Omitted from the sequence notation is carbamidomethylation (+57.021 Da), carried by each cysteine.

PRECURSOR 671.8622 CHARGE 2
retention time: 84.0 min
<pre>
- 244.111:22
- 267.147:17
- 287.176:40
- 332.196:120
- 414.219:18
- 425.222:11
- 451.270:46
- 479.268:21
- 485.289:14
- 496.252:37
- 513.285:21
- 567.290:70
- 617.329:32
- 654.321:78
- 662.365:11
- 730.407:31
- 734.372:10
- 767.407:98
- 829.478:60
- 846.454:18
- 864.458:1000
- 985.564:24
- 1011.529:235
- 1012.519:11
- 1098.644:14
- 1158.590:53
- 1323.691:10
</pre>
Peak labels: 864.46: y8 | 1011.53: y9 | 332.20: b3 | 767.41: y7 | 654.32: y6 | 567.29: y5 | 1158.59: y10 | 451.27: a4 | 496.25: y4 | 479.27: b4 | 846.45: y8-H2O
Candidates, best first:
1. LAFFPLSAASYR, probability 99%
Chemical formula: C65H95N15O16
Calculated mass: 1341.7081 Da
Precursor mass error: +1.3 ppm
Neutral mass: 1341.710 Da
Order not shown by the fragments: L1-A2, A9-R12
Likely co-fragmented peptide: GWLGVVIQEVNK, 2+, precursor 671.38. Ions: 513.29: b5 | 617.33: y5 | 730.41: y6 | 829.48: y7 | 985.56: y9

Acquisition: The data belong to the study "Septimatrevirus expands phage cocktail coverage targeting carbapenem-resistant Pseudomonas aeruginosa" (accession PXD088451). Digestion enzyme: trypsin. The instrument was timsTOF HT.